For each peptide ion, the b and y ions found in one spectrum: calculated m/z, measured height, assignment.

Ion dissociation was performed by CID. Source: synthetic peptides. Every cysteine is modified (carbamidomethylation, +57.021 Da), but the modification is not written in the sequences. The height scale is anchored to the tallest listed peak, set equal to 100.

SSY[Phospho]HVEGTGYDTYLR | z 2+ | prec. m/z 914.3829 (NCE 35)
288.203 3 y2
418.101 1 b3
420.650 3 b7++
451.266 10 y3
471.174 7 b8++
499.684 8 b9++
523.251 1 y9++
552.314 67 y4
555.160 31 b4
581.216 4 b10++
587.772 2 y10++
637.307 9 y11++
638.730 1 b11++
654.228 70 b5
667.341 23 y5
689.253 3 b12++
705.836 51 y12++
770.785 6 b13++
783.271 67 b6
827.351 18 y13++
830.404 11 y6
840.292 20 b7
887.426 72 y7
941.340 11 b8
988.473 20 y8
998.362 6 b9
1045.495 100 y9
1161.425 9 b10
1174.537 100 y10
1273.606 33 y11
1276.452 34 b11
1377.500 3 b12
1410.665 6 y12
1540.563 7 b13
1653.694 9 y13

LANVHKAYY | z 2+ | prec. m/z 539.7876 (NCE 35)
182.081 16 y1
185.128 8 b2
299.171 36 b3
341.171 2 y5++
345.145 26 y2
367.719 6 b7++
390.706 2 y6++
398.240 8 b4
416.182 2 y3
447.727 65 y7++
449.251 100 b8++
483.246 31 y8++
544.277 3 y4
663.394 12 b6
681.336 57 y5
734.431 26 b7
780.404 12 y6
894.447 15 y7
897.494 23 b8
965.484 2 y8

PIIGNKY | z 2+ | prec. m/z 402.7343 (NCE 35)
182.081 10 y1
211.144 41 b2
310.176 2 y2
312.197 1 b6++
324.228 9 b3
381.250 4 b4
424.219 2 y3
481.241 24 y4
495.293 2 b5
594.325 100 y5
623.388 11 b6
707.409 7 y6

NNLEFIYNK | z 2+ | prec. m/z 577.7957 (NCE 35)
229.093 38 b2
261.156 16 y2
342.177 57 b3
342.689 8 y5++
407.211 7 y6++
424.219 65 y3
463.753 4 y7++
471.220 30 b4
520.774 8 y8++
537.303 33 y4
618.288 13 b5
684.372 73 y5
731.372 24 b6
813.414 100 y6
894.436 9 b7
926.498 65 y7
1008.479 6 b8
1040.541 1 y8

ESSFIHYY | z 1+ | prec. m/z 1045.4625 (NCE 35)
345.145 2 y2
482.203 32 y3
564.266 2 b5
595.287 4 y4
701.325 44 b6
742.356 2 y5
829.388 5 y6
864.389 100 b7
916.420 6 y7

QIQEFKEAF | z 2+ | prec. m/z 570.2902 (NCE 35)
166.086 22 y1
237.123 17 y2
242.150 18 b2
366.166 8 y3
370.208 13 b3
387.711 3 b6++
449.719 27 y7++
452.232 6 b7++
487.751 92 b8++
494.261 100 y4
499.251 9 b4
506.261 7 y8++
641.329 57 y5
646.320 20 b5
770.372 43 y6
774.414 5 b6
898.430 54 y7
903.457 12 b7
974.494 40 b8

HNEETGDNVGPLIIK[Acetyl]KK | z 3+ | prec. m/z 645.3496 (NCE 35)
252.109 9 b2
275.208 4 y2
306.125 1 b5++
336.244 2 y5++
381.152 6 b3
392.149 2 b7++
392.786 1 y6++
441.313 44 y7++
445.313 13 y3
449.170 5 b8++
469.823 85 y8++
498.704 21 b9++
510.194 17 b4
519.358 18 y9++
527.215 12 b10++
558.397 42 y4
575.742 7 b11++
576.379 29 y10++
611.242 15 b5
632.284 3 b12++
633.893 29 y11++
662.403 5 y12++
668.263 5 b6
671.481 25 y5
688.826 4 b13++
712.927 15 y13++
745.368 3 b14++
777.448 26 y14++
783.290 27 b7
784.565 15 y6
830.420 5 b15++
841.970 61 y15++
881.618 62 y7
894.468 2 b16++
897.333 56 b8
898.991 100 y16++
938.640 86 y8
996.402 34 b9
1037.708 4 y9
1053.423 23 b10
1151.751 5 y10
1263.560 4 b12
1376.644 1 b13
1489.728 2 b14

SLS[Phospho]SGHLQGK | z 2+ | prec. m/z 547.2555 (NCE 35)
201.123 22 b2
204.134 19 y2
291.672 7 y5++
320.182 2 y6++
325.121 1 b6++
332.193 24 y3
363.698 12 y7++
368.122 9 b3
381.663 2 b7++
445.277 33 y4
447.197 89 y8++
455.154 17 b4
474.203 4 b9++
503.740 5 y9++
582.336 12 y5
639.357 24 y6
649.234 17 b6
726.389 100 y7
762.318 13 b7
890.377 25 b8
893.388 33 y8
947.398 5 b9

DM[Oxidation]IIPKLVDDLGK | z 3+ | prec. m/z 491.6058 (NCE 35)
147.113 1 y1
204.134 1 y2
263.070 18 b2
317.218 10 y3
323.674 2 y6++
357.696 5 b6++
376.154 16 b3
380.216 6 y7++
414.238 5 b7++
432.245 10 y4
444.263 8 y8++
463.773 27 b8++
521.286 2 b9++
547.272 15 y5
549.332 29 y10++
578.800 2 b10++
586.291 2 b5
605.874 100 y11++
635.342 1 b11++
646.341 12 y6
679.392 2 y12++
714.385 2 b6
759.425 11 y7
827.470 2 b7
887.520 1 y8
984.572 2 y9

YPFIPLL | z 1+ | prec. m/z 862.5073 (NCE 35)
245.186 4 y2
261.123 3 b2
342.239 7 y3
408.192 16 b3
455.323 69 y4
521.276 18 b4
602.391 31 y5
618.329 24 b5
699.444 9 y6
731.413 100 b6